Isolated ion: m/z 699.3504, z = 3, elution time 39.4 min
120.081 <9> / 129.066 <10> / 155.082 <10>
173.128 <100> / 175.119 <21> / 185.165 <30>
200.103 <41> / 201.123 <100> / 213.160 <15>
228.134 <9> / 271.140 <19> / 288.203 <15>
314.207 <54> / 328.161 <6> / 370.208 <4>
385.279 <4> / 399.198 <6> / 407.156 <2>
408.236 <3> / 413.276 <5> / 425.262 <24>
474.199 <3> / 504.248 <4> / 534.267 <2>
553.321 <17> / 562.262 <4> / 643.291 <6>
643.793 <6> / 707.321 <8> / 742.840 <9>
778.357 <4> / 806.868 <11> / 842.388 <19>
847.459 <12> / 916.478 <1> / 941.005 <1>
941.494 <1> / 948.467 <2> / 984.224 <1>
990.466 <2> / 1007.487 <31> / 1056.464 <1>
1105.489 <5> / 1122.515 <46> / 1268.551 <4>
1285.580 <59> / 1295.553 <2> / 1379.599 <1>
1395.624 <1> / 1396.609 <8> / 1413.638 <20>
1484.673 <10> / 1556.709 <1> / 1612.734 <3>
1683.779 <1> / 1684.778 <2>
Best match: SLLVAGAAQYDC[Carbamidomethyl]FFQHLR [99%]
Modified residues: carbamidomethylation on C12
Molecular formula: C95H142N26O26S
Monoisotopic mass: 2095.0309 Da
Explained intensity: 95%
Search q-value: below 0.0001
From protein: CLIP-associating protein 2 (CLASP2, O75122)
Species: Homo sapiens
Measured neutral mass: 2095.029 Da
Annotation:
immonium F	120.081
int. AG	129.066
a2	173.128
y1	175.119
int. LV-CO	185.165
int. AQ	200.103
b2	201.123
int. LV	213.160
int. VAG	228.134
int. AAQ	271.140
y2	288.203
b3	314.207
int. GAAQ	328.161
a4	385.279
int. QYD	407.156
y3-NH3	408.236
b4	413.276
y3	425.262
y7 2+	504.248
y4	553.321
y9 2+	643.291
y9 2+ M+1	643.793
y10 2+	707.321
y11 2+	742.840
y12 2+	778.357
y13 2+	806.868
y14 2+	842.388
y6	847.459
y16 2+	948.467
y7-NH3	990.466
y7	1007.487
y8-NH3	1105.489
y8	1122.515
y9-NH3	1268.551
y9	1285.580
y10-H2O	1395.624
y10-NH3	1396.609
y10	1413.638
y11	1484.673
y13	1612.734
y14	1683.779
y14 M+1	1684.778

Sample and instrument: Species sampled: Homo sapiens. The proteins had been digested by trypsin. The technique used to fragment the peptides was HCD.